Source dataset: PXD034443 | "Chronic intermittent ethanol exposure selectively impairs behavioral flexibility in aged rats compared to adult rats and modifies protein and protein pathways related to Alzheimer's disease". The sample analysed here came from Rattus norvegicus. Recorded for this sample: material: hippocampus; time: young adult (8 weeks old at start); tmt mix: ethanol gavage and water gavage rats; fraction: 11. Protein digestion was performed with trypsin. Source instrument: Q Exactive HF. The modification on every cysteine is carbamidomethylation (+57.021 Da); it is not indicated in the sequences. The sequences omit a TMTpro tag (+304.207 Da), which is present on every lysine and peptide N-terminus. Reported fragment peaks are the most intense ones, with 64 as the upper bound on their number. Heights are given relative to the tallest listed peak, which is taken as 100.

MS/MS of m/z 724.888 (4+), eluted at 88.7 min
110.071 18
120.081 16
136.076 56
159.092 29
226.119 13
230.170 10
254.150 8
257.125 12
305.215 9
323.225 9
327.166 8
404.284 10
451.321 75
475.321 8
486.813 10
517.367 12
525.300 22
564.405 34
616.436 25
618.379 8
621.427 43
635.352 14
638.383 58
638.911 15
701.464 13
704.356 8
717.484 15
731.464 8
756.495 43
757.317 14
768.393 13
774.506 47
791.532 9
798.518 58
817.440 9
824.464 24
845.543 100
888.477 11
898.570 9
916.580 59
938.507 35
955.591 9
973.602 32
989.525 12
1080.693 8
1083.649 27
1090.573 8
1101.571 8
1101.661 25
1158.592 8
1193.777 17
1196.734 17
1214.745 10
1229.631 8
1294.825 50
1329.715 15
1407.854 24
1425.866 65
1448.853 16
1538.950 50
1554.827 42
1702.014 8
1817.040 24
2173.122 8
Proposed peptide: GYIWNYGALPQTWEDPHLK
Certainty: 99%
Lower-ranked matches: none
Modifications: only the fixed ones; Elemental formula: C125[13C]14H200N28[15N]4O35; Calculated mass: 2895.5205 Da; Explained intensity: 36%; Bonds covered: 13 of 18; Protein match: inorganic diphosphatase (Ppa2, D4A830); Protein positions: 132-150
Fragment matches:
| m/z | ion |
|---|---|
| 110.071 | imm(H) |
| 136.076 | imm(Y) |
| 159.092 | imm(W) |
| 305.215 | tag ion |
| 327.166 | internal PQT |
| 451.321 | y1 |
| 525.300 | b2 |
| 564.405 | y2 |
| 638.383 | b3 |
| 701.464 | y3 |
| 757.317 | internal PQTWED |
| 798.518 | y4 |
| 824.464 | b4 |
| 938.507 | b5 |
| 1101.571 | b6 |
| 1158.592 | b7 |
| 1229.631 | b8 |
| 1329.715 | y8 |
| 1554.827 | y10 |
Probably mixed in: KIETITMIYDCEGLGLK [z=4] - y3 621.427, y5 791.532, b4 1080.693, b5 1193.777, b6 1294.825, b7 1425.866, b8 1538.950, b9 1702.014, b10 1817.040